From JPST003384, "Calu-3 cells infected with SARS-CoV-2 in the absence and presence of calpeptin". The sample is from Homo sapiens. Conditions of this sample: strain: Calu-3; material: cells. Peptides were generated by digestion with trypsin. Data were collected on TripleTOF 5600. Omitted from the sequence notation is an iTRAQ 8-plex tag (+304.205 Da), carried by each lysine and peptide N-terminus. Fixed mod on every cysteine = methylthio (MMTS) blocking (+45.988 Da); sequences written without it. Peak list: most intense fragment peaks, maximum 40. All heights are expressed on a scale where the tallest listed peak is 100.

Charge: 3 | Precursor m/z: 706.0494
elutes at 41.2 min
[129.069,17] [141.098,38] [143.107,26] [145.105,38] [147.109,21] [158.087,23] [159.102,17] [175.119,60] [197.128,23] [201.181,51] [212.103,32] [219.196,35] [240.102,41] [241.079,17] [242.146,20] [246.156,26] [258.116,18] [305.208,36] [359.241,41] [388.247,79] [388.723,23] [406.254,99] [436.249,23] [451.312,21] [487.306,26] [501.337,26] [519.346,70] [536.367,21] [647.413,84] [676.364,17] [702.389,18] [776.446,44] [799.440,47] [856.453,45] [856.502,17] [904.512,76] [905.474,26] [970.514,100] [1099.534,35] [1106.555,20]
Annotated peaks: y1 +R = 175.119, y2 +A = 246.156, y3 +L = 359.241, y4 +Q = 487.306, y6 +NT = 702.389, y7 +P = 799.440, y8 +G = 856.453, y9 +N = 970.514, y10 +E = 1099.534, b1 +T = 406.254, b2 +L = 519.346, b3 +Q = 647.413, b4 +E = 776.446, b5 +Q = 904.512, b2-18 = 501.337, internal-PN = 212.103
Match: TLQEQLENGPNTQLAR (confidence 99%)
Molecular formula: C82[13C]7H150N27[15N]O31
Mass error: +1.7 ppm
Explained intensity: 55%
Backbone bonds with an ion: 14 of 15
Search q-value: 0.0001
Residues the ladder does not order: N11-T12